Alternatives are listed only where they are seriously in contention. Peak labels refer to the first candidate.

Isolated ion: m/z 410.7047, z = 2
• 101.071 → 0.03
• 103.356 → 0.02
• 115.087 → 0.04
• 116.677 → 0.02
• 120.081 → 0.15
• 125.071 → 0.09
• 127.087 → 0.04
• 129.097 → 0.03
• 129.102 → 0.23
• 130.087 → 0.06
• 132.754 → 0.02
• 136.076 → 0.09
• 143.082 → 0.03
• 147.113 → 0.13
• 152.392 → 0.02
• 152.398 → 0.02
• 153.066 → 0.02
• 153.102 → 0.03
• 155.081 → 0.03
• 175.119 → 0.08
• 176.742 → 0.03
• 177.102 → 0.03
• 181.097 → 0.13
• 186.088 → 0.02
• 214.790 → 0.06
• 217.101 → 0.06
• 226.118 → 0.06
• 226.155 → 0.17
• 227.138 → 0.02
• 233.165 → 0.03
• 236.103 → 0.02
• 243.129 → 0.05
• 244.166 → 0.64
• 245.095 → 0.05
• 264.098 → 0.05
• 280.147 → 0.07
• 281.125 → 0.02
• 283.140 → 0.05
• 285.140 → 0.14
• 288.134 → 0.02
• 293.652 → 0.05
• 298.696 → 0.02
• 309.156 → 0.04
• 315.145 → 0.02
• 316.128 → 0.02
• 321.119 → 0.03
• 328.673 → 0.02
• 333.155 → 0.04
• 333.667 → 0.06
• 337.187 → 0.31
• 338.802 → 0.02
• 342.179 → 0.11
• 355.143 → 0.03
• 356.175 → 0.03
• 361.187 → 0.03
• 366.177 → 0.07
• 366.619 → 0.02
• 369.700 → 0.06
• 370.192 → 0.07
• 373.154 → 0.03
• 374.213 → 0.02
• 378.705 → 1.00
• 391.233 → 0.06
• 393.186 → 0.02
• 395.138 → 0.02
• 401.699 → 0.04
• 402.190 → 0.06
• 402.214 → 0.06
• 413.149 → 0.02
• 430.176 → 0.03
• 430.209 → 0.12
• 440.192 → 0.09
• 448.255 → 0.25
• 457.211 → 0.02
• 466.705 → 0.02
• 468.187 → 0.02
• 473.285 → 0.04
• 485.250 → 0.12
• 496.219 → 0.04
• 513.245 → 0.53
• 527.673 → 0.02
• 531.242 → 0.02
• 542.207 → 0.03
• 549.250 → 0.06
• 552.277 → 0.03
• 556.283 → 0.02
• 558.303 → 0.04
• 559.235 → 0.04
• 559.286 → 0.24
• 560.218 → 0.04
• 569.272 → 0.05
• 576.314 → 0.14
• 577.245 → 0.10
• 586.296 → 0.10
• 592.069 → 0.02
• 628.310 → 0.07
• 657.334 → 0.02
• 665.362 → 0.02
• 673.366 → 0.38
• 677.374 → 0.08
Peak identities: 147.113 (y1 +K), 244.166 (y2 +P), 391.233 (y3 +F), 448.255 (y4 +G), 576.314 (y5 +Q), 673.366 (y6 +P), 337.187 (y6²⁺), 245.095 (b2 +M[Oxidation]P), 373.154 (b3 +Q), 430.176 (b4 +G), 577.245 (b5 +F), 129.102 (y1-H2O), 130.087 (y1-NH3), 226.155 (y2-H2O), 227.138 (y2-NH3), 559.286 (y5-NH3), 280.147 (y5-NH3²⁺), 328.673 (y6-NH3²⁺), 181.097 (b2-CH4SO), 309.156 (b3-CH4SO), 355.143 (b3-H2O), 366.177 (b4-CH4SO), 413.149 (b4-NH3), 513.245 (b5-CH4SO), 559.235 (b5-H2O), 560.218 (b5-NH3), 217.101 (a2), 549.250 (a5), 378.705 (precursor-CH4SO²⁺), 401.699 (precursor-H2O²⁺), 402.190 (precursor-NH3²⁺), 283.140 (internal PQG), 333.155 (internal QGF), 430.209 (internal PQGF), 101.071 (immonium Q), 120.081 (immonium F)
Proposed sequence: M[Oxidation]PQGFPK
Certainty: very high, 99%
Competing matches: n/a
Chemical formula: C37H57N9O10S
Calculated mass: 819.3949 Da
Share of listed intensity explained: 68%
Cleavages seen: 6 of 6
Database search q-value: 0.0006
Protein match: Uncharacterized protein (AWC38_SpisGene3547, A0A2B4SRX6)
Order not fixed by the main ion series: none

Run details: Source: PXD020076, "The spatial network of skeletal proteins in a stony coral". The sample was obtained from Stylophora pistillata. Proteins were digested with trypsin. The measurements were made on Q Exactive HF.